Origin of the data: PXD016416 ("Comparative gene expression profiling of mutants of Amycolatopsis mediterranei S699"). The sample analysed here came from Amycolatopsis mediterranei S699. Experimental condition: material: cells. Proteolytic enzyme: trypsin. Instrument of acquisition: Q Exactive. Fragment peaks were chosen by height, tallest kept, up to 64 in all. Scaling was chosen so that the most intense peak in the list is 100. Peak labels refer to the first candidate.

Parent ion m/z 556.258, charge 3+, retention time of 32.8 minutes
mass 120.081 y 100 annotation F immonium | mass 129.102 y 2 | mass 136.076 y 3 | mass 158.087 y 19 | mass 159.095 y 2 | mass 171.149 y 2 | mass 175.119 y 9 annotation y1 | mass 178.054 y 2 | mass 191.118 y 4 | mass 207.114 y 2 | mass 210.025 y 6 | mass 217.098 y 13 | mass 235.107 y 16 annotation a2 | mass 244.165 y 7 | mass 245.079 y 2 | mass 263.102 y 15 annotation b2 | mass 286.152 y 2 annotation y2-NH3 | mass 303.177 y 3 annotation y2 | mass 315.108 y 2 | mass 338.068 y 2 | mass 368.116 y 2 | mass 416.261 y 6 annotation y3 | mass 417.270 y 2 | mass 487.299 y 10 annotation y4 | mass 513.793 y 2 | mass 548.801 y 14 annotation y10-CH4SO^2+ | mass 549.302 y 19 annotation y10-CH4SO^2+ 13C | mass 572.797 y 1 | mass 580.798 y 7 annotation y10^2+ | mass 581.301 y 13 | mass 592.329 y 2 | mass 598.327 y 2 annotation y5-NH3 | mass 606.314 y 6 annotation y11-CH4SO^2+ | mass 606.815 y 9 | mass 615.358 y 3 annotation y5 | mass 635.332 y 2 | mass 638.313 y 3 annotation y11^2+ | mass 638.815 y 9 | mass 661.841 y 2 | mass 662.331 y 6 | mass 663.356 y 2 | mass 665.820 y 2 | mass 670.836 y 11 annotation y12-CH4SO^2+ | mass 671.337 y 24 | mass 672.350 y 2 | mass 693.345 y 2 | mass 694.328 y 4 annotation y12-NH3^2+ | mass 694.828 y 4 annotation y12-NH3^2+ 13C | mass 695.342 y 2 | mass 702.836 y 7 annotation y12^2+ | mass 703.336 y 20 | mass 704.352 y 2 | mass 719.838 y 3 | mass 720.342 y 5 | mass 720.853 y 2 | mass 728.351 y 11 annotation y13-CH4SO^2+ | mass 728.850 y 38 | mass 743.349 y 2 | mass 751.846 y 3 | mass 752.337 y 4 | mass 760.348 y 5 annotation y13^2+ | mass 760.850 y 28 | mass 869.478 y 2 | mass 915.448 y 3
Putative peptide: FDEDARGM[+15.9949]NQALQR
Assignment confidence: confident
Runners-up: none
Modifications: oxidation on M8; Bond coverage: 9 of 13; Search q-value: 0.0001; Protein match: ESAT-6-like protein (RAM_03685, A0A9R0NRD1); Position in protein: 34-47; Measured neutral mass: 1665.752 Da; Order taken from the database: A5-N9